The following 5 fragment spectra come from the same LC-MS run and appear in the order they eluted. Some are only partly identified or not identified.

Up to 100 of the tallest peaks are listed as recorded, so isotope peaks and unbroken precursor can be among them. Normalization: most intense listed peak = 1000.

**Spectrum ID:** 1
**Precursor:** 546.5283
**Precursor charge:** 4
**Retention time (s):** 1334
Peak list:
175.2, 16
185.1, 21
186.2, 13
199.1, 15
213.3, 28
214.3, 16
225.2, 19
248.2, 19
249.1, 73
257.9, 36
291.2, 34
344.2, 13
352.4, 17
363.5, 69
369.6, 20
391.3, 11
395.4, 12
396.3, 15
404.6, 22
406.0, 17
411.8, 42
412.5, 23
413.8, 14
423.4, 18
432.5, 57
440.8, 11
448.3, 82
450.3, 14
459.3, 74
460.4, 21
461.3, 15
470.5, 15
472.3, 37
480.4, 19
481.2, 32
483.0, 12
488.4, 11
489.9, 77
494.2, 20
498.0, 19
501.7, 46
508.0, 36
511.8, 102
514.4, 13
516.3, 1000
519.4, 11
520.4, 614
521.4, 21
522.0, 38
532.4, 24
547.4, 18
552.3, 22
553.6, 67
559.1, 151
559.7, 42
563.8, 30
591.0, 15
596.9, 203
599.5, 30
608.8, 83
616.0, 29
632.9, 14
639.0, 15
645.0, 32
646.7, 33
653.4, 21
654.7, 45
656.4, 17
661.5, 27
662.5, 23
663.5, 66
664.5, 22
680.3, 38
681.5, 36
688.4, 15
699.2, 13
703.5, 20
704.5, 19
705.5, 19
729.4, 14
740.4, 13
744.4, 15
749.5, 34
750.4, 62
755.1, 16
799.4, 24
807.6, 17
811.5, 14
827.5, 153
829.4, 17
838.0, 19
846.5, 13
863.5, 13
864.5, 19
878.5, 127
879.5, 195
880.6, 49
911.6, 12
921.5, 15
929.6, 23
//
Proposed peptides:
- MREIVH[Carbamidomethyl]IQAGQC[Carbamidomethyl]GNQIGSK	long shot
- MRE[Carbamidomethyl]IVHIQAGQC[Carbamidomethyl]GNQIGSK	long shot
- M[Carbamidomethyl]REIVHIQAGQC[Carbamidomethyl]GNQIGSK	long shot
Measured neutral mass: 2182.084 Da
Peaks accounted for (top candidate): y3 (291.2) | y5 (532.4) | b9-H2O++ (559.1) | b10++ (596.9) | y7 (703.5) | y15++ (827.5)

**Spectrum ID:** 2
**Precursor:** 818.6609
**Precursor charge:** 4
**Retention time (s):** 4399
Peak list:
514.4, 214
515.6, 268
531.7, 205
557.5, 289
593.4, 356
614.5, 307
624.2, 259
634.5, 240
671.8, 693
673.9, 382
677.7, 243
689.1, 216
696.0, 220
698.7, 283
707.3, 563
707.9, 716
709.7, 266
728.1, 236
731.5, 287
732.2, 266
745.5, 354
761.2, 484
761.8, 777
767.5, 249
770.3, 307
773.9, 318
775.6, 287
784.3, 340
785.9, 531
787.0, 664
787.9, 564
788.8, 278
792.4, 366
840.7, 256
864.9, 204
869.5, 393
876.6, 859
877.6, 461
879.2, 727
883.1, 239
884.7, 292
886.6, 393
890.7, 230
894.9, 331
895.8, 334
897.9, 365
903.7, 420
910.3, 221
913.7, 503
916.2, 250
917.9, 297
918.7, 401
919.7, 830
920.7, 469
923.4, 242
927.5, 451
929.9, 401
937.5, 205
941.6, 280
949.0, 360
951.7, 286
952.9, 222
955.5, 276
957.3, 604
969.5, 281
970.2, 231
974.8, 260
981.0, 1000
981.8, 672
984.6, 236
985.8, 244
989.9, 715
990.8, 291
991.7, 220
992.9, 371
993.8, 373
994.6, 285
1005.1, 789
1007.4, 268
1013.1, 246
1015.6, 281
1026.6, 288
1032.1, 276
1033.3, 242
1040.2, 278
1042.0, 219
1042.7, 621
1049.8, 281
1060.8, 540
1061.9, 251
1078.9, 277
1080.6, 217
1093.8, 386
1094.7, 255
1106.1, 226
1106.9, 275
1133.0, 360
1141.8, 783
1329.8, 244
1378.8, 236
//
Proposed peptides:
- KAGHVTSVGDEGGFAPN[Deamidated]LDNDEALDFVIAAIK	likely
- KAGHVTSVGDEGGFAPNLDN[Deamidated]DEALDFVIAAIK	long shot
Measured neutral mass: 3270.614 Da
Peaks accounted for (top candidate): y5 (515.6) | y6 (614.5) | y7 (761.8) | y8 (876.6) | y8 13C (877.6) | b19++ (927.5) | b20++ (984.6) | y9 (989.9) | y9 13C (990.8) | y10 (1060.8) | y10 13C (1061.9) | b22++ (1106.9) | b26++ (1329.8)

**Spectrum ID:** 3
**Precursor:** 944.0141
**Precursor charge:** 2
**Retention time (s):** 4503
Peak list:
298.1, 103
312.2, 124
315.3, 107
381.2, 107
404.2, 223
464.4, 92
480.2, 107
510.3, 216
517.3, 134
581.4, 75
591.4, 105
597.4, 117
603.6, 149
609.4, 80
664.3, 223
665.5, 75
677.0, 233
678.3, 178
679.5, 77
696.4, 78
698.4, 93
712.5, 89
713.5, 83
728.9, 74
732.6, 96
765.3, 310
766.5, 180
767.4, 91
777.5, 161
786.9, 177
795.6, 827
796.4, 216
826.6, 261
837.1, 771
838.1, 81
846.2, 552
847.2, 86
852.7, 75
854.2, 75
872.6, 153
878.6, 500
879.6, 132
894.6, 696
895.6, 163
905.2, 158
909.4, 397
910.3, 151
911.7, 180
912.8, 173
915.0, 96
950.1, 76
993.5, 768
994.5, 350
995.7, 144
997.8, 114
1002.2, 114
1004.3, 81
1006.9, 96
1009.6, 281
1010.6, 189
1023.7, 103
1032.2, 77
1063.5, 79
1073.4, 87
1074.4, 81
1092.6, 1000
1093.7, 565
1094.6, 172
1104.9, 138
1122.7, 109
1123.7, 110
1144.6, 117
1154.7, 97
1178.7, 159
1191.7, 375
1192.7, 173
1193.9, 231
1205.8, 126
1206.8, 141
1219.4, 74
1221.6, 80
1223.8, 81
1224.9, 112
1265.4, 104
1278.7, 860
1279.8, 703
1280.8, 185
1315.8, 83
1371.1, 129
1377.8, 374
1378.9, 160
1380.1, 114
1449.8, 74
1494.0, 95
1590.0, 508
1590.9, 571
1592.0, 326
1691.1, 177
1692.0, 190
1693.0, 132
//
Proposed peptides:
- VPTPDVSVVDLTFLAE[Carbamidomethyl]K	toss-up
Measured neutral mass: 1886.014 Da
Peaks accounted for: b3 (298.1) | y2-H2O (315.3) | y3 (404.2) | b5 (510.3) | y4 (517.3) | a6 (581.4) | b6-H2O (591.4) | b6 (609.4) | y5 (664.3) | y5 13C (665.5) | b7 (696.4) | y6 (765.3) | y6 13C (766.5) | b8-H2O (777.5) | y14++ (795.6) | y15++ (846.2) | y7 (878.6) | y7 13C (879.6) | b9 or y16++ (894.6) | y8 (993.5) | y8 13C (994.5) | b10 (1009.6) | b10 13C (1010.6) | y9 (1092.6) | y9 13C (1093.7) | b11 (1122.7) | y10 (1191.7) | y10 13C (1192.7) | b12-H2O (1205.8) | b12 (1223.8) | y11 (1278.7) | y11 13C (1279.8) | y12 (1377.8) | y12 13C (1378.9) | y14 (1590.0) | y14 13C (1590.9) | y15 (1691.1) | y15 13C (1692.0)

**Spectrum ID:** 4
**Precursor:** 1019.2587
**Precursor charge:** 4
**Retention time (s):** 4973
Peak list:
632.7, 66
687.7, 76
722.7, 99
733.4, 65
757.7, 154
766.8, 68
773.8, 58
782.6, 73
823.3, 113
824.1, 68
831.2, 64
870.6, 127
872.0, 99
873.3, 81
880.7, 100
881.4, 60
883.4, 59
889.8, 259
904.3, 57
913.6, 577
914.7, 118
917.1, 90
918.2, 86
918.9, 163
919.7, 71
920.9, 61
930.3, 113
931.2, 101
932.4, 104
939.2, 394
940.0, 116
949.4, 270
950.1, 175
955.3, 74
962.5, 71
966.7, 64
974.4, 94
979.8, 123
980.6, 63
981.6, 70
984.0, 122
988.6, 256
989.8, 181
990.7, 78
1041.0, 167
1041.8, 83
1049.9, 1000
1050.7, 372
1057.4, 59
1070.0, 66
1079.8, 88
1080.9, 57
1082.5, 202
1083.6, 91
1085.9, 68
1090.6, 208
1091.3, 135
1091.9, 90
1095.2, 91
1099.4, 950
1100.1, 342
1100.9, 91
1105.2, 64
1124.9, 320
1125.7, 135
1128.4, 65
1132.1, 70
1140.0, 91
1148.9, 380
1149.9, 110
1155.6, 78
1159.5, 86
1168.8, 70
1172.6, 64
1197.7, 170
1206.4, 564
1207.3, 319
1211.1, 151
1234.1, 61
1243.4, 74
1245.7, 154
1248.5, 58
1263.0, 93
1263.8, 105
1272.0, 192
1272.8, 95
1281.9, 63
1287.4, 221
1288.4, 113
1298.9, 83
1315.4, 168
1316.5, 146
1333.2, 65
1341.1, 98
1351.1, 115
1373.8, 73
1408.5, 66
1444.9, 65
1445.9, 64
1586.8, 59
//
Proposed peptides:
- TIVMGVNHTEYQASMDVVSN[Deamidated]ASC[Carbamidomethyl]TTNC[Carbamidomethyl]LAPLVHVLLK	toss-up
- TIVMGVNHTEYQASMDVVSNASC[Carbamidomethyl]TTN[Deamidated]C[Carbamidomethyl]LAPLVHVLLK	long shot
Measured neutral mass: 4073.006 Da
Peaks accounted for (top candidate): b16++ (889.8) | y16++ (913.6) | y8 (918.9) | y8 13C (919.7) | b17++ (939.2) | b18++ (988.6) | y19++ (1049.9) | b10 (1082.5) | b10 13C (1083.6) | y10-NH3 (1085.9) | y20++ (1099.4) | b21++ (1124.9) | y21++ (1148.9) | b22++ (1168.8) | y22++ (1206.4) | b11 (1245.7) | y11 (1263.0) | y25++ (1351.1) | b12 (1373.8) | b13 (1444.9) | b13 13C (1445.9)

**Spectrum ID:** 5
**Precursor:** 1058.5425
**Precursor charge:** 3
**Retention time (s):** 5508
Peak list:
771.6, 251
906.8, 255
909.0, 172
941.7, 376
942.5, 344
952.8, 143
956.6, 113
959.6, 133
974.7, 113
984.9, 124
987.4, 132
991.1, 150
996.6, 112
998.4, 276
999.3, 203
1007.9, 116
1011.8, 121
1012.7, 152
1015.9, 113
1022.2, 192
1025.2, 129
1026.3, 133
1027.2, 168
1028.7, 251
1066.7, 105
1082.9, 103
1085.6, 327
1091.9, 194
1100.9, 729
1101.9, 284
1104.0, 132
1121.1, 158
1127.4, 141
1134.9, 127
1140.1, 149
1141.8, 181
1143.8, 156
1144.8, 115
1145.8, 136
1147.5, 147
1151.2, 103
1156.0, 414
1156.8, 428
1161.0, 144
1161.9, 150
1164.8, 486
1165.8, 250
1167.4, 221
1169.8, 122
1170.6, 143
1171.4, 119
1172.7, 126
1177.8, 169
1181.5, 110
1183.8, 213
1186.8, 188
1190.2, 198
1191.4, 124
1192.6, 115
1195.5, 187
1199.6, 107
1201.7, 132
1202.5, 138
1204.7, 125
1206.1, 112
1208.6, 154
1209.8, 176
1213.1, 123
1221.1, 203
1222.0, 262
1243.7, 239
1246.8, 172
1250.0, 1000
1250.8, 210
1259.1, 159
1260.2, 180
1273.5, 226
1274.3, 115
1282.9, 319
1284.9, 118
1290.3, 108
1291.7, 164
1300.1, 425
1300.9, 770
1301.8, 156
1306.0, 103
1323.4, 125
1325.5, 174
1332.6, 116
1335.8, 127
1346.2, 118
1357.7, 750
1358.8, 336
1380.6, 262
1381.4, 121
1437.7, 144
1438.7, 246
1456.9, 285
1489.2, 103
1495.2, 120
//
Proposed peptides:
- LADN[Deamidated]C[Carbamidomethyl]TGLQGFLAFHAVGGGTGSGLGALLLER	very likely
- LADNC[Carbamidomethyl]TGLQ[Deamidated]GFLAFHAVGGGTGSGLGALLLER	long shot
Mods: deamidation on N4 and carbamidomethylation on C5
Mass error: +2.6 ppm
Measured neutral mass: 3172.606 Da
Peaks accounted for (top candidate): y7 (771.6) | y19++ (906.8) | b17++ (909.0) | y9 (941.7) | y10 (1028.7) | y11 (1085.6) | y23++ (1100.9) | b24++ (1145.8) | y24++ (1164.8) | y12 (1186.8) | y13 (1243.7) | y26++ (1250.0) | b12 (1291.7) | y27++ (1300.1) | y14 (1300.9) | y14 13C (1301.8) | y15 (1357.7) | y15 13C (1358.8) | y16 (1456.9)

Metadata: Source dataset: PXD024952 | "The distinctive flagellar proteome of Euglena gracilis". The biological source of the sample is Euglena gracilis. Proteomic study of the flagella and pellicle of the photosynthetic protist Euglena gracilis. Isolated flagellar and pellicle fractions were each compared with whole cell lysate, three replicates each, to find proteins enriched in each fraction. Sample details: strain: Z1; medium: Hutner's medium; material: flagellar fraction. Digestion of the proteins employed trypsin. Tandem mass spectra were obtained on LTQ Orbitrap Velos by means of CID fragmentation. Expect fragment mass errors of up to 0.5 m/z.